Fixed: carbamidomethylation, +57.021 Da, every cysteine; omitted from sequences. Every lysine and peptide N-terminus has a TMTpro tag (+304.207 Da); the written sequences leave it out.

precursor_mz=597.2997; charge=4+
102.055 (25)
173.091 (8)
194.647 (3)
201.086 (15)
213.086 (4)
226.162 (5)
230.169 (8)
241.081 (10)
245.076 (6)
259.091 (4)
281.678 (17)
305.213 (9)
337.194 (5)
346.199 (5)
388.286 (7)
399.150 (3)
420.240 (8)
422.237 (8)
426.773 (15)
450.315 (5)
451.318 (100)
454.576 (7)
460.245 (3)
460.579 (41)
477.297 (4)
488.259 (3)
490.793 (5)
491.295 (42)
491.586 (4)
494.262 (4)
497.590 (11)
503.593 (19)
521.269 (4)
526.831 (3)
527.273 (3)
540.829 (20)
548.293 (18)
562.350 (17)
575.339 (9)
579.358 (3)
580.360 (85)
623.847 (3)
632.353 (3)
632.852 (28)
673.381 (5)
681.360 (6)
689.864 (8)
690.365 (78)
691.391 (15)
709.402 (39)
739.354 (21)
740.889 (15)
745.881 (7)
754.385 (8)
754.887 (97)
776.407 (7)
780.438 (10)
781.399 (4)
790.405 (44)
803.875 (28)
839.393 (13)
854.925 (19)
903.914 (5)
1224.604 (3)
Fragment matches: 451.318: y1, 754.887: b8-H3PO4(2+), 580.360: y2, 690.365: b7-H3PO4(2+), 790.405: b9-H3PO4(2+), 491.295: b3(2+), 709.402: y3, 803.875: b8(2+), 632.852: b6-H3PO4(2+), 102.055: immonium E, 739.354: b7(2+), 540.829: b4(2+), 854.925: b10-H3PO4(2+), 562.350: y2-H2O, 281.678: y2-H2O(2+), 426.773: b2(2+), 691.391: y3-H2O, 201.086: internal-EA, 839.393: b9(2+), 780.438: y4, 241.081: internal-EE-H2O, 575.339: b5-H3PO4(2+), 305.213: cleaved tag, 420.240: b1, 173.091: internal-EA-CO, 245.076: internal-DE, 903.914: b10(2+), 346.199: y3-H2O(2+), 226.162: y1(2+), 259.091: internal-EE
Candidate: DKEVS(ph)DDEAEEK
Match confidence: very strong, 99%
PTMs: phosphorylation on S5 | Precursor mass error: -3.1 ppm | Cleavages seen: 9 of 11 | Observed mass: 2385.170 Da | Order not shown by the fragments: S5-D7

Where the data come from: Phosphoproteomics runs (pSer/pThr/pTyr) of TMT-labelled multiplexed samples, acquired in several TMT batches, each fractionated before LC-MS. Conditions of this sample: fraction: 1. enzyme=trypsin. Fragment ions were generated by HCD.